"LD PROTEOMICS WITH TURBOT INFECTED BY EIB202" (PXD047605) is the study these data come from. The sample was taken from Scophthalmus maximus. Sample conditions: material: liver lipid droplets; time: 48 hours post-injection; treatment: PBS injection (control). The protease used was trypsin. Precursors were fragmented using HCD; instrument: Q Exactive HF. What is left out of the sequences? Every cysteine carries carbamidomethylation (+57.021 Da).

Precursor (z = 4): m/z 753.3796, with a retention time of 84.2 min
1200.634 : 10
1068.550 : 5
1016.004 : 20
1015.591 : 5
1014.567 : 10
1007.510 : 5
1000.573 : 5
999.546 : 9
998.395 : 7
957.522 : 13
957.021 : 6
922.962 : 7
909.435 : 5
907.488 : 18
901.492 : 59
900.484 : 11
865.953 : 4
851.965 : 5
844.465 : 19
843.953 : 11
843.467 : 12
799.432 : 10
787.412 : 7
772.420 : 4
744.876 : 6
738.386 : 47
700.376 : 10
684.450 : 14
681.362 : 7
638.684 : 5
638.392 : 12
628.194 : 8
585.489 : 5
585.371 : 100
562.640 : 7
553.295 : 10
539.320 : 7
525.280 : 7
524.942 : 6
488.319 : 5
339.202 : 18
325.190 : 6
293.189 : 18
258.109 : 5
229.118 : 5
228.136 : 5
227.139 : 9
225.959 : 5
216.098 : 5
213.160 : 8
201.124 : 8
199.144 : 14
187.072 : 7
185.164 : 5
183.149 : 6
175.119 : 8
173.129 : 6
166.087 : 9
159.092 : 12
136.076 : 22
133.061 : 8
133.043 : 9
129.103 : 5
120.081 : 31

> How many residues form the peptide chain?
27 residues long.

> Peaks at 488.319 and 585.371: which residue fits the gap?
The step is 97.052; proline (P) has residue mass 97.053 and matches it.

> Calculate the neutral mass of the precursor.
3009.489 Da = 4 × (m/z − 1.00728).

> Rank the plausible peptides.
LSPIQVDFVSYM(+15.99)DDLAGEIGCVPSLLR
How sure: 99%
Close rivals: none

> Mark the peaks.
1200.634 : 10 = y11
1068.550 : 5 = none
1016.004 : 20 = none
1015.591 : 5 = none
1014.567 : 10 = y9
1007.510 : 5 = none
1000.573 : 5 = none
999.546 : 9 = b9
998.395 : 7 = none
957.522 : 13 = none
957.021 : 6 = none
922.962 : 7 = none
909.435 : 5 = none
907.488 : 18 = none
901.492 : 59 = y8
900.484 : 11 = b8
865.953 : 4 = none
851.965 : 5 = none
844.465 : 19 = y7
843.953 : 11 = none
843.467 : 12 = none
799.432 : 10 = none
787.412 : 7 = none
772.420 : 4 = none
744.876 : 6 = none
738.386 : 47 = none
700.376 : 10 = none
684.450 : 14 = y6
681.362 : 7 = none
638.684 : 5 = none
638.392 : 12 = b6
628.194 : 8 = none
585.489 : 5 = none
585.371 : 100 = y5
562.640 : 7 = none
553.295 : 10 = internal PIQVD
539.320 : 7 = b5
525.280 : 7 = none
524.942 : 6 = none
488.319 : 5 = y4
339.202 : 18 = internal PIQ
325.190 : 6 = none
293.189 : 18 = y5++
258.109 : 5 = internal AGE
229.118 : 5 = internal DL
228.136 : 5 = internal QV
227.139 : 9 = none
225.959 : 5 = none
216.098 : 5 = none
213.160 : 8 = none
201.124 : 8 = b2
199.144 : 14 = none
187.072 : 7 = internal GE
185.164 : 5 = none
183.149 : 6 = none
175.119 : 8 = y1
173.129 : 6 = a2
166.087 : 9 = none
159.092 : 12 = none
136.076 : 22 = imm(Y)
133.061 : 8 = none
133.043 : 9 = imm(C(cam))
129.103 : 5 = none
120.081 : 31 = imm(F)

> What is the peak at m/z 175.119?
m/z 175.119 is identified as y1, representing the last residue (R), charge 1+.

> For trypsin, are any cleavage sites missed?
It has none.

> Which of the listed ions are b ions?
b2, b5, b6, b8 and b9.

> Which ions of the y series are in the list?
y1, y4, y5, y6, y7, y8, y9 and y11.